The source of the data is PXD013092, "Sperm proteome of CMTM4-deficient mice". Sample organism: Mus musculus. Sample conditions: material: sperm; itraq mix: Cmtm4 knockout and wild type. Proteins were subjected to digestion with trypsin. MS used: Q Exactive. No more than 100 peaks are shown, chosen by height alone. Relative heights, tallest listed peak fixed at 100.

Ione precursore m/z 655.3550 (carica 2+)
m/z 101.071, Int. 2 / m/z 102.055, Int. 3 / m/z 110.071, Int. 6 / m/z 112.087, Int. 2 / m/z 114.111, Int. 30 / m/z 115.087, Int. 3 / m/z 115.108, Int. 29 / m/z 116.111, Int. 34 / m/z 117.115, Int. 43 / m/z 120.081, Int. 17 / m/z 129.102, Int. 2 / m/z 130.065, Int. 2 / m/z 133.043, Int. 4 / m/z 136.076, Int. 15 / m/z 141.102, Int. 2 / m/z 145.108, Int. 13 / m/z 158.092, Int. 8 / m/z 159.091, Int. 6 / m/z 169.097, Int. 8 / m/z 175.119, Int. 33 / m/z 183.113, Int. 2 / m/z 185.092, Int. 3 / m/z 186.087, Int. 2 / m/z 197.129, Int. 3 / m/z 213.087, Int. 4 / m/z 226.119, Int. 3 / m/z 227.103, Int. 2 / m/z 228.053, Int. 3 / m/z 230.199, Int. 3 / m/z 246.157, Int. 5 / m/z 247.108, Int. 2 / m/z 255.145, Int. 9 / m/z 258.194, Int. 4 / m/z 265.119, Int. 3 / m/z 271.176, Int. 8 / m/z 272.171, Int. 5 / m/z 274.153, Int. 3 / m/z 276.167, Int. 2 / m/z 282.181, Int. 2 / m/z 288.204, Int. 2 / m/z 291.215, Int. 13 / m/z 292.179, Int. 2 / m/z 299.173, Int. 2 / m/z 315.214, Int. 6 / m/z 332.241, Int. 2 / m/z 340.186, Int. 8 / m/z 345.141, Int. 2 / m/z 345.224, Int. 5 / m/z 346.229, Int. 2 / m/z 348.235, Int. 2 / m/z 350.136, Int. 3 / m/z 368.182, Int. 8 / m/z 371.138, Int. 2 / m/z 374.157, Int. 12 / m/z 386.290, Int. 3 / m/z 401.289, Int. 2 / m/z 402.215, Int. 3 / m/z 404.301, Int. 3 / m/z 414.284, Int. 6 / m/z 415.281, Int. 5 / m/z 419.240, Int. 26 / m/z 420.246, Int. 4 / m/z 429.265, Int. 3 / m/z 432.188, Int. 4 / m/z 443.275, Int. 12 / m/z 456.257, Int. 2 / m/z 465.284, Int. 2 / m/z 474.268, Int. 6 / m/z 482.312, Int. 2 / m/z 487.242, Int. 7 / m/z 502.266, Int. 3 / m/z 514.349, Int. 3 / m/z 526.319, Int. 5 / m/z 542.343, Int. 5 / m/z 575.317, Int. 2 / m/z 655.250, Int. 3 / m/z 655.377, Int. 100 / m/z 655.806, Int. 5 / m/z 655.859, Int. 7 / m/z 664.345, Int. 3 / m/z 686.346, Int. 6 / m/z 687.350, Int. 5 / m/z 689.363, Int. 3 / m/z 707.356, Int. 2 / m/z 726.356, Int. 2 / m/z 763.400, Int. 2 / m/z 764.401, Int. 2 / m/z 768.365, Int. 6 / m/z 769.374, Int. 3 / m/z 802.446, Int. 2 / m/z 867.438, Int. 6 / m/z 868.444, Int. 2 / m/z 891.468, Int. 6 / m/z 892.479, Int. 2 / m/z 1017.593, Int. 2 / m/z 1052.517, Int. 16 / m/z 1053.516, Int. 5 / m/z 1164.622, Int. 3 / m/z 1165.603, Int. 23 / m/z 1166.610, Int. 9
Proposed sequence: (itraq4)-LGQVSFDFPR
Confidence: 0.99
Other possibilities: nothing close
Modifications: an iTRAQ 4-plex tag on the N-terminus | Molecular formula: C58[13C]3H92N15[15N]O16 | Calculated mass: 1308.6948 Da | Explained intensity: 47% | Bonds covered: 7 of 9 | From protein: Mitochondrial inner membrane m-AAA protease component AFG3L1 (Afg3l1, Q920A7) | Protein positions: 662-671 | Species: Mus musculus | Residues whose order the peaks leave open: S5-D7
Annotation:
117.12 tag reporter
116.11 tag reporter
175.12 y1
114.11 tag reporter
115.11 tag reporter
419.24 y3
120.08 imm. F
1052.52 y9
145.11 whole tag
443.28 b3
255.15 y2-NH3
158.09 y1-NH3
891.47 b7
867.44 y7
768.37 y6
315.21 b2
415.28 a3
272.17 y2
1053.52 y9 M+1
542.34 b4
420.25 y3 M+1
258.19 b1
350.14 int SFD
402.22 y3-NH3
230.20 a1
514.35 a4
769.37 y6 M+1
868.44 y7 M+1
101.07 imm. Q
112.09 imm. R-NH3
892.48 b7 M+1